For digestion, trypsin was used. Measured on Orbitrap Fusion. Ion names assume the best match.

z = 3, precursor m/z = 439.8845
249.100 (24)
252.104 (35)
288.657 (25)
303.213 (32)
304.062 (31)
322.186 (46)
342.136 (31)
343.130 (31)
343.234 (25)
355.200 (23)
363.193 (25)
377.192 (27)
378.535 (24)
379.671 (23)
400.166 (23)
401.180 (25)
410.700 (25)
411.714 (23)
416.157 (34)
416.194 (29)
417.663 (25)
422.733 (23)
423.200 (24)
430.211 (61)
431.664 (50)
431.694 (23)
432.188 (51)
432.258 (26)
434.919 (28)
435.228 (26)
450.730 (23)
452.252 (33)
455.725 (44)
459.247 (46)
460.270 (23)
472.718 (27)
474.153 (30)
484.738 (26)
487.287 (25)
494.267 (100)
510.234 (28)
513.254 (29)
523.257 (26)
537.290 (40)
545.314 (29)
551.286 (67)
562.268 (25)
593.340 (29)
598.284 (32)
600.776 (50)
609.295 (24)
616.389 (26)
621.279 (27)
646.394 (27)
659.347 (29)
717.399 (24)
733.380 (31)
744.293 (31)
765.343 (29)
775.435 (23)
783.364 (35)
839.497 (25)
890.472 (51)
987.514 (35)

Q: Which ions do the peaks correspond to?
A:
- 343.23: y3
- 494.27: y8++
- 551.29: y9++
- 646.39: y5
- 775.44: y6
- 890.47: y7
- 987.51: y8

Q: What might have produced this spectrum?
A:
#1 TDNPDEFRVPK	0.99

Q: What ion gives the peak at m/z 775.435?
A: You are looking at y6 at m/z 775.435, which corresponds to the last 6 residues (EFRVPK), charge 1+.